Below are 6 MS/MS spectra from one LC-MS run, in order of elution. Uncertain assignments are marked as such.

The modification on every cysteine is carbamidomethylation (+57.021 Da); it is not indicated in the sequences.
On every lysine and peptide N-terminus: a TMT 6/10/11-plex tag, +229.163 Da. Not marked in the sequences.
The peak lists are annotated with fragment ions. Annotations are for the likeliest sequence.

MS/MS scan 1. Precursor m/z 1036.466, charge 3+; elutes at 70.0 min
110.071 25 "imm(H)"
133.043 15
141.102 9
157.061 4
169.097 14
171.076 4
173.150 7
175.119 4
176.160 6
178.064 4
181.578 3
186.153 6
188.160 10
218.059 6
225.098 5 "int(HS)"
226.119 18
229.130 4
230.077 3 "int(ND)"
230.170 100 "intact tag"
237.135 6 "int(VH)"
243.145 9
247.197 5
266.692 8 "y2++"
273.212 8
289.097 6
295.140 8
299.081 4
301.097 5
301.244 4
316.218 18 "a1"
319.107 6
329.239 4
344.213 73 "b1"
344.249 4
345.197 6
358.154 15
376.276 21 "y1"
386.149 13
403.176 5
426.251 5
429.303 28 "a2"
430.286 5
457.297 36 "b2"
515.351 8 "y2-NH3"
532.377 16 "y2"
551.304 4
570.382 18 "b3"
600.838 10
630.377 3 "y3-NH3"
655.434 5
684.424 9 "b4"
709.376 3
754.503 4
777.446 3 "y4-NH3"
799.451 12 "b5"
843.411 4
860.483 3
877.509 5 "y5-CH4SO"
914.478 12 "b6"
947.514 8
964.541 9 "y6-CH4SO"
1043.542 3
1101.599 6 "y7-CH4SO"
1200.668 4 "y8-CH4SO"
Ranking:
* NILNDDGSS[+79.9663]DGNDTDVHSM[+15.9949]FDRK as its M+1 isotope [35%]
* NILNDDGS[+79.9663]SDGNDTDVHSM[+15.9949]FDRK as its M+1 isotope [30%]
* NILNDDGSSDGNDTDVHS[+79.9663]M[+15.9949]FDRK as its M+1 isotope [15%]
* NILNDDGSSDGNDT[+79.9663]DVHSM[+15.9949]FDRK as its M+1 isotope [10%]
The site of the modification is ambiguous.

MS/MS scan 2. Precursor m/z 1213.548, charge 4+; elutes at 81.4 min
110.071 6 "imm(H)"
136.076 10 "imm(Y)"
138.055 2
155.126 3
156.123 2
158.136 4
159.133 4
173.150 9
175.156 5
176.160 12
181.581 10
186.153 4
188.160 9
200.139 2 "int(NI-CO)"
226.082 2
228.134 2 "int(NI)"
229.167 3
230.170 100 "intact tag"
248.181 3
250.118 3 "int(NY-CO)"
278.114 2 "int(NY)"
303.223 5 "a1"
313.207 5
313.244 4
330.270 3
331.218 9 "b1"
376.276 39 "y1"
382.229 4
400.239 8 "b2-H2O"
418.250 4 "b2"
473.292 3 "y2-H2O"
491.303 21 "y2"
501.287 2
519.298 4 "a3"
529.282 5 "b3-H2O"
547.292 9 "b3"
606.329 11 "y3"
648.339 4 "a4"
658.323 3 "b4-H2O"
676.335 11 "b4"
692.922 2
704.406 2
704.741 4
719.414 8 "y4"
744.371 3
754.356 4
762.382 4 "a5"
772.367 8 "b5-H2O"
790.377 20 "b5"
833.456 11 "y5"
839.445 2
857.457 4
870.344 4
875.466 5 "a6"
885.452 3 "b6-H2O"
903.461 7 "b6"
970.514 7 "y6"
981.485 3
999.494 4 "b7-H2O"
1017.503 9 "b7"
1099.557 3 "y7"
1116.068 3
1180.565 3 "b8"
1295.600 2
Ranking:
* TSEENINYNS[+79.9663]NNS[+79.9663]NENSVQDKKS[+79.9663]VEEHNIDDK [20%]
* TSEENINYNS[+79.9663]NNS[+79.9663]NENS[+79.9663]VQDKKSVEEHNIDDK [20%]
* TSEENINYNS[+79.9663]NNSNENS[+79.9663]VQDKKS[+79.9663]VEEHNIDDK [20%]
* TSEENINYNSNNS[+79.9663]NENS[+79.9663]VQDKKS[+79.9663]VEEHNIDDK [15%]
The site of the modification is ambiguous.

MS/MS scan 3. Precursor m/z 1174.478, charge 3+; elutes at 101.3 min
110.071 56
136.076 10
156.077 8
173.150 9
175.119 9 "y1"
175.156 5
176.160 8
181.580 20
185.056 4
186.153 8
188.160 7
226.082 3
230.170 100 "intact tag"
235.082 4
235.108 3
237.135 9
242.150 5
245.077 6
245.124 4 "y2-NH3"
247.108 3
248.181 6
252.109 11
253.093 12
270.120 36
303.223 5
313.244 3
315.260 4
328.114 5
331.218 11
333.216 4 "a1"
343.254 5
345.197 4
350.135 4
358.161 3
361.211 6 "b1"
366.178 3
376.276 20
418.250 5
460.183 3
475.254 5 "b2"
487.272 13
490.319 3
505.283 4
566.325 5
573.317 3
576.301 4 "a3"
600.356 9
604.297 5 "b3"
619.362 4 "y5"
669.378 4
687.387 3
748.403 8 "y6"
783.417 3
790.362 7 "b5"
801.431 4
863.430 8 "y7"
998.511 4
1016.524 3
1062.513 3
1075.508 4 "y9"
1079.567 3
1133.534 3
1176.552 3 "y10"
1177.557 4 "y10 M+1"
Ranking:
* MNEADS[+79.9663]ADSDDEKDS[+79.9663]DTPDDELMISR as its M+2 isotope [35%]
* MNEADS[+79.9663]ADS[+79.9663]DDEKDSDTPDDELMISR as its M+2 isotope [30%]
* MNEADSADS[+79.9663]DDEKDS[+79.9663]DTPDDELMISR as its M+2 isotope [10%]
* MNEADS[+79.9663]ADSDDEKDSDT[+79.9663]PDDELMISR as its M+2 isotope [5%]
The site of the modification is ambiguous.

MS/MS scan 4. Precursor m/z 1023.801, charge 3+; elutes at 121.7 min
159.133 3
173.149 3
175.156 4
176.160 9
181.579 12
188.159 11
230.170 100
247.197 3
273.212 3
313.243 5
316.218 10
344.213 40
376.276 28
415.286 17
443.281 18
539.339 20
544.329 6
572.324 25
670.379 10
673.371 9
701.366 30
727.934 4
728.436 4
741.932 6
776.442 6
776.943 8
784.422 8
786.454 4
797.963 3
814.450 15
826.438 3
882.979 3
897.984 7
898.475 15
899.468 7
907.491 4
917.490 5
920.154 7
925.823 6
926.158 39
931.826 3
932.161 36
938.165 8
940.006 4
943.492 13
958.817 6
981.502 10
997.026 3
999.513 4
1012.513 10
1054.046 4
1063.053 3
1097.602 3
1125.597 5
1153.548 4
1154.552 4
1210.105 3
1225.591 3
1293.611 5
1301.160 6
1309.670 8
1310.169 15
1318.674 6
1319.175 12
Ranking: unknown

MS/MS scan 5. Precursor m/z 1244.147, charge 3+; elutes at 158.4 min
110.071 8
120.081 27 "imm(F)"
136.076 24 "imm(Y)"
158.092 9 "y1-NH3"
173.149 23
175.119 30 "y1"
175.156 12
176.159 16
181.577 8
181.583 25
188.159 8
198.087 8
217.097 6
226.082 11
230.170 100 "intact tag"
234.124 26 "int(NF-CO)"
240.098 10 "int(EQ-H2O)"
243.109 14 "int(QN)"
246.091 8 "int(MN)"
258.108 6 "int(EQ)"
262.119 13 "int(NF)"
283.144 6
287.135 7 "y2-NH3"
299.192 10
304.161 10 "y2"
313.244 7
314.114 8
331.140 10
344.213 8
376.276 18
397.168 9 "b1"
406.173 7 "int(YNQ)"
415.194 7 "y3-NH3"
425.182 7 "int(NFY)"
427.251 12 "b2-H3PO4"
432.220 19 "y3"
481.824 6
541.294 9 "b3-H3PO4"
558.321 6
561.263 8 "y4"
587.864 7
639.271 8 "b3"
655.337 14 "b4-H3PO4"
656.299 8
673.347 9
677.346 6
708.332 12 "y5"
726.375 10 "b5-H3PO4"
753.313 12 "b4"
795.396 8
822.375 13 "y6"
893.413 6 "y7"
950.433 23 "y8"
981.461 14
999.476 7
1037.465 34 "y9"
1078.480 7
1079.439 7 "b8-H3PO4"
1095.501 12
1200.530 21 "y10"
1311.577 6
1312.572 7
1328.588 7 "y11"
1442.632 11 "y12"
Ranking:
* S[+79.9663]QNNAS[+79.9663]GENFS[+79.9663]QMNFYNQYSGANFEQER [50%]
* S[+79.9663]QNNAS[+79.9663]GENFSQMNFY[+79.9663]NQYSGANFEQER [30%]
* S[+79.9663]QNNASGENFS[+79.9663]QMNFY[+79.9663]NQYSGANFEQER [20%]
The site of the modification is ambiguous.

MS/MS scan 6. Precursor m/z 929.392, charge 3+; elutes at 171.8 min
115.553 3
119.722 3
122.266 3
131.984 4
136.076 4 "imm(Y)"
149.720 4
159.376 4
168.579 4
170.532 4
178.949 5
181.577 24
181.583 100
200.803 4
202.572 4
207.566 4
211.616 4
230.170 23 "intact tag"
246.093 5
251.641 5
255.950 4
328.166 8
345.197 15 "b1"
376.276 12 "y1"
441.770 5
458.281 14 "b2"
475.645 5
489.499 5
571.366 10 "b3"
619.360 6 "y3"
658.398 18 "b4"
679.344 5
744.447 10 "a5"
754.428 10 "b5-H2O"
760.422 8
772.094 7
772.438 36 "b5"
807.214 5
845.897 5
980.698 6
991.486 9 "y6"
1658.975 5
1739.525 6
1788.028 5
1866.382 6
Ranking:
* DILSNPFT[+79.9663]TS[+79.9663]S[+79.9663]YNEENEK [15%]
* DILSNPFT[+79.9663]T[+79.9663]S[+79.9663]SYNEENEK [10%]
* DILSNPFTT[+79.9663]S[+79.9663]S[+79.9663]YNEENEK [10%]
* DILSNPFT[+79.9663]T[+79.9663]SS[+79.9663]YNEENEK [10%]
The site of the modification is ambiguous.

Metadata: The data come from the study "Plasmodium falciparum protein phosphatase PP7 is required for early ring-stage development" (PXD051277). Sample organism: Plasmodium falciparum 3D7. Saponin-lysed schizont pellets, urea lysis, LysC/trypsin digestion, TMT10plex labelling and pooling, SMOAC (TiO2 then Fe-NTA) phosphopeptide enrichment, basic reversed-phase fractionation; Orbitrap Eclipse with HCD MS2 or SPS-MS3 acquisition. The sample: strain: 3D7 DiCre PP7-HA:loxP; material: schizonts (saponin-lysed parasite pellet); medium: RPMI 1640 with Albumax II in human erythrocytes; extract: SMOAC phosphopeptide enrichment, basic reversed-phase fractionation; tmt channels: vehicle (DMSO) vs rapamycin-induced PP7 disruption, 5 each; fraction: fraction 4. The proteins were cleaved with trypsin. Instrument = Orbitrap Eclipse; fragmentation = HCD.